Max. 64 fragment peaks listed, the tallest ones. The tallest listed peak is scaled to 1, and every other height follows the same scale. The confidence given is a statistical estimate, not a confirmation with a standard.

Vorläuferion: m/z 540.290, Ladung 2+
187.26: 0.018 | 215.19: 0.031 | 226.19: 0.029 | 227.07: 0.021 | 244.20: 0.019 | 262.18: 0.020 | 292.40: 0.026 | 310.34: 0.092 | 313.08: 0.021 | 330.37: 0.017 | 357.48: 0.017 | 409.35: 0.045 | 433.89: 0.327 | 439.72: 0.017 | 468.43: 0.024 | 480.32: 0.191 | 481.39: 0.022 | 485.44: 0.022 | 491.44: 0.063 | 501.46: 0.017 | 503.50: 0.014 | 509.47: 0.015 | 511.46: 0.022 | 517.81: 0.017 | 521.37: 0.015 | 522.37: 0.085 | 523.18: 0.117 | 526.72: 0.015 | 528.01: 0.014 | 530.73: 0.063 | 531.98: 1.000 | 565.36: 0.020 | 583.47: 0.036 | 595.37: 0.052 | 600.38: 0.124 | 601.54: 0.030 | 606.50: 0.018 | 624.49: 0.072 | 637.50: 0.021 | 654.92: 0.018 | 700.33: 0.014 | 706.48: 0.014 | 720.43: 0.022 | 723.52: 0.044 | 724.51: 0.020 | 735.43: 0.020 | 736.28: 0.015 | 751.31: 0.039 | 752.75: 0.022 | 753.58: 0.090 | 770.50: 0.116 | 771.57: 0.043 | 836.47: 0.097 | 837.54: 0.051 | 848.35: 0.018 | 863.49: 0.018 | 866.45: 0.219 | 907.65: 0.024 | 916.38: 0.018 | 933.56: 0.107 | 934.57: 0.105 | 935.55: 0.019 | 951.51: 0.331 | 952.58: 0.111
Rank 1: KDLQDAVYK [secure]
Modified residues: none
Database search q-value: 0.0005
Order not shown by the fragments: none
Peak assignments:
226.19,b2-H2O
310.34,y2
409.35,y3
468.43,b4-NH3
480.32,y4
481.39,y4 iso1
485.44,b4
583.47,b5-NH3
595.37,y5
600.38,b5
601.54,b5 iso1
723.52,y6
724.51,y6 iso1
753.58,b7-NH3
770.50,b7
771.57,b7 iso1
836.47,y7
837.54,y7 iso1
933.56,b8
951.51,y8
952.58,y8 iso1

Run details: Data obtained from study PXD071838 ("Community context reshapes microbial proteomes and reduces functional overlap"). Seven gut bacterial species were grown in YCFA medium with wheat straw fiber or fructose as single cultures, pairwise cultures and four-member consortia to test how community partners reshape each species' proteome. Cell pellets and culture supernatants were profiled by GeLC-MS/MS or fractionated shotgun proteomics. The peptides result from digestion with trypsin. Tandem mass spectra were obtained by CID. MS2 resolution: low (0.5 m/z tolerance).